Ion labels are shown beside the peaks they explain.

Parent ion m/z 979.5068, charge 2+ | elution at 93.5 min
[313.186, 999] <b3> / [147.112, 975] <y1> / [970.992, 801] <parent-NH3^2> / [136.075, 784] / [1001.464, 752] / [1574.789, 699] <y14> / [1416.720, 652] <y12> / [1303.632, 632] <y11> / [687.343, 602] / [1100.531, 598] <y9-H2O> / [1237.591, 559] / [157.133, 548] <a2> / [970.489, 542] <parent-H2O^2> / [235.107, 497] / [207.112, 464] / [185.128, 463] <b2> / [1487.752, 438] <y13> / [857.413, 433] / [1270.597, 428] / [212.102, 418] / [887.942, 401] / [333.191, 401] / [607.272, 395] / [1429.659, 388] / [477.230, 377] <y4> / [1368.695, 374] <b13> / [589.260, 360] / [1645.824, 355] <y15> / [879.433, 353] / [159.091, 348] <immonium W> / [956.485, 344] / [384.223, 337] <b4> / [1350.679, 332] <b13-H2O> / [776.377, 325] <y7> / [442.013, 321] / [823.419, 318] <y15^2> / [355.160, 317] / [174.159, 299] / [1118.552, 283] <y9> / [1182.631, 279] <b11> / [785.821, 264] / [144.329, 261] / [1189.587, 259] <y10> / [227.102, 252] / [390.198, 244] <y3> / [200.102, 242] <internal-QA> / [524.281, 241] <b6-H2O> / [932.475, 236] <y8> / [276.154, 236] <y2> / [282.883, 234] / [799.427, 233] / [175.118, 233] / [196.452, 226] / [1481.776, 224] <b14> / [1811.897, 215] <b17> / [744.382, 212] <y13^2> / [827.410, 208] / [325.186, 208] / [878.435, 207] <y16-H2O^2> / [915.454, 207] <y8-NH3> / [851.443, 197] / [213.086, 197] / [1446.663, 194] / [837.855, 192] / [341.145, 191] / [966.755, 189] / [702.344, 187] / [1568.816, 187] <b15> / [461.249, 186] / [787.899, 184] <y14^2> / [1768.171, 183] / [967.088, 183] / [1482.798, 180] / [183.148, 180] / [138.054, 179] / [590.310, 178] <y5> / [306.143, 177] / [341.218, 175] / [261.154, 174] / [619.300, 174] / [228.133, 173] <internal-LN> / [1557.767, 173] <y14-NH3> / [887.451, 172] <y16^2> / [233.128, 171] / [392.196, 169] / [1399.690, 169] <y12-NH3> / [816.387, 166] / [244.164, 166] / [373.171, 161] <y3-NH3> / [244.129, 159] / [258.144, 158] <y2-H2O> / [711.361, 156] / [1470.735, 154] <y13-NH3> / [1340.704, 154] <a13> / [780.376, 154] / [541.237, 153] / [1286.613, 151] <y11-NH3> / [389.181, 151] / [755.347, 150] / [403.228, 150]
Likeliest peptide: ALQASALNAWRGELSNEK
Probability: 0.99
Molecular formula: C84H136N26O28; Precursor error: -1.4 ppm; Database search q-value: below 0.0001; Protein: Fructose-bisphosphate aldolase (ALDOC, A0A671WRF5); Protein's organism: Sparus aurata; Measured neutral mass: 1956.999 Da; Order not shown by the fragments: A1-L2, G12-E13

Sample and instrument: The analysed material came from Sparus aurata. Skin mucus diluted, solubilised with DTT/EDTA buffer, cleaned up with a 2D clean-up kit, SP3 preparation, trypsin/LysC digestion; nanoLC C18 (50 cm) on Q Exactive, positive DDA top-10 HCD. Protease for the digest: trypsin. Spectrometer: Q Exactive.